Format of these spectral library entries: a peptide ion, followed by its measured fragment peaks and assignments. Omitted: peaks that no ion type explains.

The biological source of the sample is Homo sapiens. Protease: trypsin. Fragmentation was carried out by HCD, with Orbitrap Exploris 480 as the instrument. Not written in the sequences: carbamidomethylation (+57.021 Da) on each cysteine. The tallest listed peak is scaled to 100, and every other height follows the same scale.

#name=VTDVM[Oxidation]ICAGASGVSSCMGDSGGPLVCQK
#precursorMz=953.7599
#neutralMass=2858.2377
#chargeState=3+
129.102;14 <y1-H2O+>
133.043;23 <immonium C(cam)>
147.115;7 <y1+>
211.144;7 <int PL>
258.144;8 <y2-NH3+>
275.172;15 <y2+>
289.097;18 <int CQ>
316.153;8 <b3+>
418.178;13 <y3-NH3+>
435.202;100 <y3+>
534.268;34 <y4+>
744.411;27 <y6+>
801.426;22 <y7+>
858.453;22 <y8+>
945.481;32 <y9+>
1060.501;7 <y10+>
1117.532;42 <y11+>
1248.569;15 <y12+>
1495.623;8 <y14+>
1582.646;12 <y15+>
Confidence: probable, 90%